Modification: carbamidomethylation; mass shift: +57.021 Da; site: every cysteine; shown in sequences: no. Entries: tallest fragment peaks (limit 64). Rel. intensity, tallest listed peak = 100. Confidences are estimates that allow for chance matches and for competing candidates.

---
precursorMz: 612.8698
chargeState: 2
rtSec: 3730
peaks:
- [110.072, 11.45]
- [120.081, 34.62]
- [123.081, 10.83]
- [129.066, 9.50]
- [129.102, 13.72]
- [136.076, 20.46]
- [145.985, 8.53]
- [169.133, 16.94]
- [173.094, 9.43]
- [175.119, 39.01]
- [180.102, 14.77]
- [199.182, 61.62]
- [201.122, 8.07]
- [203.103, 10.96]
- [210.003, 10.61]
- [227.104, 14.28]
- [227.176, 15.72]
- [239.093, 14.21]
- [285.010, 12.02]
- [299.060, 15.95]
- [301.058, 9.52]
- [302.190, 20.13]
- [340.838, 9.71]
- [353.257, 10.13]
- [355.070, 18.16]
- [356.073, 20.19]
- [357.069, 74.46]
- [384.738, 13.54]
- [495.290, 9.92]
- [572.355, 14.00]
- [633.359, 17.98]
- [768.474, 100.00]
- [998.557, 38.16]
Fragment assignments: 175.119 y1, 199.182 a2, 227.176 b2, 384.738 y7 2+, 495.290 internal-PVANL, 572.355 y5, 768.474 y7, 998.557 y9
Putative peptide: ILTEPVANLVR
Match confidence: 90%
Mods: none
Molecular formula: C55H97N15O16
Mass error: +1.0 ppm
Matched intensity: 41%
Bonds covered: 4 of 10
Protein: ATP-dependent protease ATPase subunit HslU (PHATR_41790, B5Y4Z9)
Neutral mass: 1223.725 Da
Order not fixed by the main ion series: T3-E4, P5-V6, A7-V10

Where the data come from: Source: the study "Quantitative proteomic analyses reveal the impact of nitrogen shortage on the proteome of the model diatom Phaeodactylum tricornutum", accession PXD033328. Material from Phaeodactylum tricornutum was analysed. Sample conditions: strain: Pt1 CCMP2561; material: cells; time: 7 days. The digest was prepared with trypsin. For these measurements the instrument was Q Exactive HF and fragmentation was done by HCD.